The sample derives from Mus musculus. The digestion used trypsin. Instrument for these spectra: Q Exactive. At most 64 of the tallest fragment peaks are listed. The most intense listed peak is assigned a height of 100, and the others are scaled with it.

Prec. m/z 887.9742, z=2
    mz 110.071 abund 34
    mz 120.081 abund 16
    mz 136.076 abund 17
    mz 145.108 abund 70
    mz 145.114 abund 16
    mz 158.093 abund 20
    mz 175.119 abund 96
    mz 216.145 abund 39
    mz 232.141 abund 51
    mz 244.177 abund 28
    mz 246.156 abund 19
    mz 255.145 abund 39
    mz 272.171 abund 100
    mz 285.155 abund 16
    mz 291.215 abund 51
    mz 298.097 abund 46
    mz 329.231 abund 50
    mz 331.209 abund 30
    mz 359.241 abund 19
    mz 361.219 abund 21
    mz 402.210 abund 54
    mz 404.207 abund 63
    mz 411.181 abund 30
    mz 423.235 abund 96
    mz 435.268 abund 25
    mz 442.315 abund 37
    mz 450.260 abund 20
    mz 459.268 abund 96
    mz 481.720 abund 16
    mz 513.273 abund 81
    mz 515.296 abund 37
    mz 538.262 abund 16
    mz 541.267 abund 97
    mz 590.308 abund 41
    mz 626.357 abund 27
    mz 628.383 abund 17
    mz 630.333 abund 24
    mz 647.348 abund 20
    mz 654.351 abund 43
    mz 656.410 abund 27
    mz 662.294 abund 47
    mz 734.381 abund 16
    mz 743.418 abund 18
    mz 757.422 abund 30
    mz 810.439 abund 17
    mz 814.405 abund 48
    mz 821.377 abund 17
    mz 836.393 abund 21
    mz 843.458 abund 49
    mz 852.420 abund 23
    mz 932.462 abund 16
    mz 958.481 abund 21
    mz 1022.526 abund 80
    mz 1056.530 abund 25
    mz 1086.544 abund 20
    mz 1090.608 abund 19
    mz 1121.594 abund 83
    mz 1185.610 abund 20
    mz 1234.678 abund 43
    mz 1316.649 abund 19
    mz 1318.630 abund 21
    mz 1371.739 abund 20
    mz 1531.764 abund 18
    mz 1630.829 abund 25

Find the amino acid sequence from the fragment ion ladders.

In neutral form, the 2+ precursor at m/z 887.9742 has a mass of 1773.934 Da.

From a start of water plus a proton (19.018), the y ions read from the C-terminal end:
y1 175.119: +156.101 = R
y3 423.235: +248.116 = a gap that could be F + T
y4 538.262: +115.027 = D
y? 852.420: +314.158 = a gap, left open
y? 1022.526: +170.106 = a gap that could be A + V, or G + L/I
y? 1121.594: +99.068 = V
y? 1234.678: +113.084 = L/I
y? 1371.739: +137.061 = H
y? 1531.764: +160.025 = C(+57.02)
Remainder from the last y ion to MH+: 243.18 = V with the terminal +144.10

b series, reading in from the N-terminus, initial value a proton (1.007):
b1 244.177: +243.170 = V with the terminal +144.10
b2 404.207: +160.030 = C(+57.02)
b3 541.267: +137.060 = H
b4 654.351: +113.084 = L/I
b? 810.439: +156.088 = a gap that could be R, or G + V

Joining the ladders at b 810.439 and y 1022.526: 57.02 = G
Joining the ladders at b 810.439 and y 852.420: 113.09 = L/I

These singly charged ions give only part of the sequence: (+144.10)-VC(+57.02)HLVGL[gap 314.158]D[gap 248.116]R. Mass does not tell L from I, so L stands for either.

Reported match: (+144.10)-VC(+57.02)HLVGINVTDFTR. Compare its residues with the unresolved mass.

NVT weighs 314.159, for the gap of 314.158.
FT weighs 248.116, for the gap of 248.116.
Total: 1773.932 Da calculated, 1773.934 Da from the precursor.

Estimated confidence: 0.99
Fragment matches: Imm-H at 110.071; Imm-F at 120.081; whole tag at 145.108; y1-NH3 at 158.093; y1 at 175.119; b1 at 244.177; internal GIN at 285.155; b2 at 404.207; internal C(+57.02)HL at 411.181; y3 at 423.235; a3 at 513.273; y4 at 538.262; b3 at 541.267; a4 at 626.357; b4 at 654.351; b6 at 810.439; y7 at 852.420; y9 at 1022.526; y10 at 1121.594; y11 at 1234.678; y12 at 1371.739; y13 at 1531.764